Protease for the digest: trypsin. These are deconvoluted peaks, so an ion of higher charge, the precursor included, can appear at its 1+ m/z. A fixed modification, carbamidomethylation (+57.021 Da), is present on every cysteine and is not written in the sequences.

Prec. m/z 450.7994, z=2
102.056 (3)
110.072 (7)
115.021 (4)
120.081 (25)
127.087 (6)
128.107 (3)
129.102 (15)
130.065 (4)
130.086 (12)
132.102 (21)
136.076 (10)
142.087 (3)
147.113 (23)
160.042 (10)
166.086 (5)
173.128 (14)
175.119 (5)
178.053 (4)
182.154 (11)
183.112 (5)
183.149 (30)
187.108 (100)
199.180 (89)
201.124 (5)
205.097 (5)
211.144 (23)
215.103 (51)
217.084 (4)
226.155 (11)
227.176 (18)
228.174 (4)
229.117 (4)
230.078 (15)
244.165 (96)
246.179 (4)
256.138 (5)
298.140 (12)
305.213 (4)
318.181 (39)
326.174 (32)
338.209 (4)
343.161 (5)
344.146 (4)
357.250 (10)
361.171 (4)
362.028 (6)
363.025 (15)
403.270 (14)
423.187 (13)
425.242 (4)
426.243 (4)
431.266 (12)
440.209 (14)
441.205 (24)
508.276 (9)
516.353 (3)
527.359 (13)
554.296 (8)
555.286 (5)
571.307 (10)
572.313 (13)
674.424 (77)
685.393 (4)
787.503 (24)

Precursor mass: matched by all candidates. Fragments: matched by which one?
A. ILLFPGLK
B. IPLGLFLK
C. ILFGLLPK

Option: C; peptide: ILFGLLPK. Compare the matched b and y ions: 4 for A, 3 for B and 8 for C.

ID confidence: near certain, 99%
Peak assignments: y1 = 147.113 | y2 = 244.165 | y3 = 357.250 | y5 = 527.359 | y6 = 674.424 | y7 = 787.503 | b2 = 227.176 | b4 = 431.266 | y1-H2O = 129.102 | y1-NH3 = 130.086 | y2-H2O = 226.155 | a2 = 199.180 | a4 = 403.270 | LFG internal = 318.181 | immonium F = 120.081